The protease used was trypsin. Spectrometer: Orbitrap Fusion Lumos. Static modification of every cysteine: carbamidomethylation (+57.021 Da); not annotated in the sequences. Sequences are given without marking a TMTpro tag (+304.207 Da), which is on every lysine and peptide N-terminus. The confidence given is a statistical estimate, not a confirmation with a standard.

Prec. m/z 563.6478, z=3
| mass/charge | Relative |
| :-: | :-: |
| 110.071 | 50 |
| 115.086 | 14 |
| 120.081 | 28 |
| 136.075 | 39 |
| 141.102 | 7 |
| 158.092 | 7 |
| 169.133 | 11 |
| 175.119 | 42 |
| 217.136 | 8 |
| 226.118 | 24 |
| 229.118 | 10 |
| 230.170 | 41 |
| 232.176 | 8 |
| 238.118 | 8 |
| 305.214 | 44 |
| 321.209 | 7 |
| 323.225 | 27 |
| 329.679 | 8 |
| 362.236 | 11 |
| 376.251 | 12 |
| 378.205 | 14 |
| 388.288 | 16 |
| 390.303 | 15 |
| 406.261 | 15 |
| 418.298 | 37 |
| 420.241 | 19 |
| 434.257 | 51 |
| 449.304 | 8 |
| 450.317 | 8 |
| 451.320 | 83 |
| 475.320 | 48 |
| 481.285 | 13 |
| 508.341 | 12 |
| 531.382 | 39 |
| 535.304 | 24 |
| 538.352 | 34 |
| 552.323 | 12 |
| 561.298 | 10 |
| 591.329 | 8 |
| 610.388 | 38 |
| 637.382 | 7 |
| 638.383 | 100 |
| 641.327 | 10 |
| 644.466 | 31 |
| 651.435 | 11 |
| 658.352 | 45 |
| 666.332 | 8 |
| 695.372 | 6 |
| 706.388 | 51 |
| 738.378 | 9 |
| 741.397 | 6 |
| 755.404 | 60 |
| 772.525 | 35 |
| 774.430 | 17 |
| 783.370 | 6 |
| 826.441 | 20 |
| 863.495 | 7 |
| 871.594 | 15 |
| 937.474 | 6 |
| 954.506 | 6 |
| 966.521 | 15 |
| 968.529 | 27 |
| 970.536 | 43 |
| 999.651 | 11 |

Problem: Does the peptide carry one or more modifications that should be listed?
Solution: Modifications to report: none.

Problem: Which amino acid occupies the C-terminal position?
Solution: Arginine, i.e. R.

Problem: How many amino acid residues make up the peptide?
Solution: It contains 13 residues.

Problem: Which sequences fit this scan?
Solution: LGYPQAPPSGLER
Confidence in the match: 99%

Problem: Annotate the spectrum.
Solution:
* 136.075 = imm Y
* 158.092 = y1-NH3
* 175.119 = y1
* 305.214 = whole tag
* 329.679 = y6^2
* 378.205 = y7^2
* 390.303 = a1
* 418.298 = b1
* 475.320 = b2
* 561.298 = y5
* 610.388 = a3
* 638.383 = b3
* 641.327 = y6-NH3
* 658.352 = y6
* 738.378 = y7-NH3
* 755.404 = y7
* 826.441 = y8
* 863.495 = b5
* 937.474 = y9-NH3
* 954.506 = y9

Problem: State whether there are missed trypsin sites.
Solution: No missed sites.